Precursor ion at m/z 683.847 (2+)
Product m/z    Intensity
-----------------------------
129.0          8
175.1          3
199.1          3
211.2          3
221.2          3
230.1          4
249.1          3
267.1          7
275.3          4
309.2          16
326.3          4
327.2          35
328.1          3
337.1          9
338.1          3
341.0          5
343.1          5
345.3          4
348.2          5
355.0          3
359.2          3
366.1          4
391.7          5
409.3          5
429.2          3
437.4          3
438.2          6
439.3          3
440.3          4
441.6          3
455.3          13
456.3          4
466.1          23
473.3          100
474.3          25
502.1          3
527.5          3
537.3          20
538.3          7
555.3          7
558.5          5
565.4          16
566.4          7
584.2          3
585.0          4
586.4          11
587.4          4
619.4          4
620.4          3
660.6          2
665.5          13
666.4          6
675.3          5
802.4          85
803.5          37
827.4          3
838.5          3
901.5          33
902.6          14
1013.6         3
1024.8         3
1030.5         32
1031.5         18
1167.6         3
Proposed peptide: GAAHEVPFSQPAR [0.99]
Formula: C60H91N19O18 | Matched intensity: 50% | Cleavages seen: 7 of 12 | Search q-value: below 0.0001 | Observed mass: 1365.679 Da | Residues whose order the peaks leave open: G1-A2, P7-Q10, P11-A12
Ion assignments: y1 +R = 175.1; y3 +PA = 343.1; y7 = 802.4; y8 +V = 901.5; y9 +E = 1030.5; y10 +H = 1167.6; b2 +GA = 129.0; b4 +AH = 337.1; b5 +E = 466.1; b6 +V = 565.4; y3-NH3 = 326.3; y9-NH3 = 1013.6; a4 = 309.2; a5 = 438.2; a6 = 537.3; b6 M+1 = 566.4; y7 M+1 = 803.5; y8 M+1 = 902.6; y9 M+1 = 1031.5

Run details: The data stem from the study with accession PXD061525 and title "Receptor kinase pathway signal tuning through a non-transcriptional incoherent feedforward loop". The sample was prepared from Arabidopsis thaliana. Recorded for this sample: treatment: CLE45 peptide; material: roots; dose: 20 nM; time: 3 h treatment; extract: anti-GFP immunoprecipitate, gel lane 15-250 kDa. Digestion was done with trypsin. MS used: Orbitrap Fusion. Fragment tolerance: 0.5 m/z.